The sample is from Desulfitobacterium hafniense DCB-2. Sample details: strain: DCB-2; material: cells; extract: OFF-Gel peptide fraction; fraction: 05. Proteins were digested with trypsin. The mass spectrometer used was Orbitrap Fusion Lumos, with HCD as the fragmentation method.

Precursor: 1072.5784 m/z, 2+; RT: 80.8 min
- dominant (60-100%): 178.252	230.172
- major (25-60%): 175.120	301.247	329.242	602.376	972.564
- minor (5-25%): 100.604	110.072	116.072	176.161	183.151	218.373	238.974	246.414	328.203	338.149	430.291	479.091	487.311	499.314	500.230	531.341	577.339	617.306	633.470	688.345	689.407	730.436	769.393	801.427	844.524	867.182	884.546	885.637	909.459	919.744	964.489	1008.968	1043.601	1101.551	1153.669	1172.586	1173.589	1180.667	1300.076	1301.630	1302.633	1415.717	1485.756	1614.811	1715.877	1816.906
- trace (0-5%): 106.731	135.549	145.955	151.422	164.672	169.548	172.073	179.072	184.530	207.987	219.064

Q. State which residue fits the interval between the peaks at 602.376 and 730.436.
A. The match is glutamine (Q): gap 128.060, residue mass 128.059.

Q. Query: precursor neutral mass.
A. It is 2143.142 Da, since (m/z − 1.00728) × 2 gives that value.

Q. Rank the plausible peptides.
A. (+229.16)-VTTAQLEAHYLAGGNVDR [secure, 99%]

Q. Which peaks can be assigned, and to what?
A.
110.072 H immonium
172.073 internal-GN
175.120 y1
230.172 tag ion
301.247 a1
329.242 b1
338.149 internal-EAH
430.291 b2
531.341 b3
602.376 b4
617.306 y6
688.345 y7
730.436 b5
801.427 y8
964.489 y9
972.564 b7
1043.601 b8
1101.551 y10
1172.586 y11
1173.589 y11 iso1
1180.667 b9
1301.630 y12

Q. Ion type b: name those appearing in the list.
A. b1, b2, b3, b4, b5, b7, b8 and b9.

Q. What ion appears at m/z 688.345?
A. m/z 688.345 is identified as y7, representing the last 7 residues (AGGNVDR), charge 1+.

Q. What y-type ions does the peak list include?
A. y1, y6, y7, y8, y9, y10, y11 and y12.

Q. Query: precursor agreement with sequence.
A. The theoretical m/z is 1072.5685, which gives an error of +9.2 ppm.